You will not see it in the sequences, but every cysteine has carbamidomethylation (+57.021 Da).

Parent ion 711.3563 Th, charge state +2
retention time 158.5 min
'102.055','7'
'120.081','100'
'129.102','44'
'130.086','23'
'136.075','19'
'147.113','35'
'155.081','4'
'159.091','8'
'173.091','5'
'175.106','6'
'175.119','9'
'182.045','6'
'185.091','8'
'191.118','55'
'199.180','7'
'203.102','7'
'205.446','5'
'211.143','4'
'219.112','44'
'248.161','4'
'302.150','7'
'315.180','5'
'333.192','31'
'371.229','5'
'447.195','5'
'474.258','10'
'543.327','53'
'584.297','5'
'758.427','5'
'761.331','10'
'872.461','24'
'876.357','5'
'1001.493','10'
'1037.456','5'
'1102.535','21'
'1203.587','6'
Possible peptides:
1. FATTENNTPIWK (99%)
PTMs: none | Chemical formula: C65H96N16O20 | Error: -0.4 ppm | Matched intensity: 85% | Cleavages seen: 8 of 11 | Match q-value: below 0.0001 | Order taken from the database: F1-A2, N7-T8, P9-I10
Fragment matches:
- 102.055: imm E
- 120.081: imm F
- 129.102: y1-18
- 130.086: y1-17
- 147.113: y1
- 155.081: int(AT-18)
- 159.091: imm W
- 173.091: int(AT)
- 175.106: int(TT-28)
- 185.091: int(TT-18)
- 191.118: a2
- 203.102: int(TT)
- 211.143: int(PI)
- 219.112: b2
- 302.150: b3-18
- 315.180: y2-18
- 333.192: y2
- 543.327: y4
- 758.427: y6
- 872.461: y7
- 1001.493: y8
- 1102.535: y9
- 1203.587: y10

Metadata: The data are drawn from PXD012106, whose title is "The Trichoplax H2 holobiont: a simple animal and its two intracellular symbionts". Material from Trichoplax sp. H2 was analysed. Experimental condition: material: whole animals. The digest was prepared with trypsin. Fragment spectra were generated by HCD and measured on Q Exactive.